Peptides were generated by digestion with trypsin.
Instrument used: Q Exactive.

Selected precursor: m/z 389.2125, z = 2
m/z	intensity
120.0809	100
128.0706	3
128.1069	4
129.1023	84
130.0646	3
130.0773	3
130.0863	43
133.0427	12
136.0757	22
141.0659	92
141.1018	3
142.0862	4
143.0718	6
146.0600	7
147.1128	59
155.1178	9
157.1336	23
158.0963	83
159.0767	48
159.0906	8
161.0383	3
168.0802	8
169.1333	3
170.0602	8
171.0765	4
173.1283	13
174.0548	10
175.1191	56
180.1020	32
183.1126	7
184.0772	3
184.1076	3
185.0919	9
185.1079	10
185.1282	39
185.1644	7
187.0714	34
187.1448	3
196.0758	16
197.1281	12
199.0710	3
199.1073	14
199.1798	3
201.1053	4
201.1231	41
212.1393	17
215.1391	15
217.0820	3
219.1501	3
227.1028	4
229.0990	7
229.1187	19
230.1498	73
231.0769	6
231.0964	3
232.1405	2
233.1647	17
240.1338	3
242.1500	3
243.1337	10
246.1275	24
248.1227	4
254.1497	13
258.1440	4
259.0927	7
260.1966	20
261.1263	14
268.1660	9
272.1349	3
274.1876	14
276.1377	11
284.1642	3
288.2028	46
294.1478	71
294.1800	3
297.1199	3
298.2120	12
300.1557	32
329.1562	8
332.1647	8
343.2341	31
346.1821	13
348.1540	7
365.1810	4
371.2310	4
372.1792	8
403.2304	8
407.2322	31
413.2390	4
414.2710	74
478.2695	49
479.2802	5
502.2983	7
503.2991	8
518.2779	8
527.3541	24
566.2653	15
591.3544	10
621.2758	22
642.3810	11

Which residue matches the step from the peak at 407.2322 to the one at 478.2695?
Taking the difference yields 71.0373, in agreement with alanine (A), residue mass 71.0371.

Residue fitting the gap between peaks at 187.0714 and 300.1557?
The spacing of 113.0843 matches leucine or isoleucine (L/I), whose residue mass is 113.0841.

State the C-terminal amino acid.
K, that is, lysine.

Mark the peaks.
147.1128 [y1 +K] | 294.1478 [y2 +M(ox)] | 407.2322 [y3 +L] | 478.2695 [y4 +A] | 591.3544 [y5 +I] | 187.0714 [b2 +AD] | 300.1557 [b3 +I] | 129.1023 [y1-H2O] | 130.0863 [y1-NH3] | 230.1498 [y2-CH4SO] | 276.1377 [y2-H2O] | 343.2341 [y3-CH4SO] | 414.2710 [y4-CH4SO] | 527.3541 [y5-CH4SO] | 642.3810 [y6-CH4SO] | 159.0767 [a2] | 298.2120 [internal IAL] | 332.1647 [internal ALM(ox)] | 413.2390 [internal DIAL]

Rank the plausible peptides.
ADIALM(ox)K (confidence 98%)

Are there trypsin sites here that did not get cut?
No site was missed.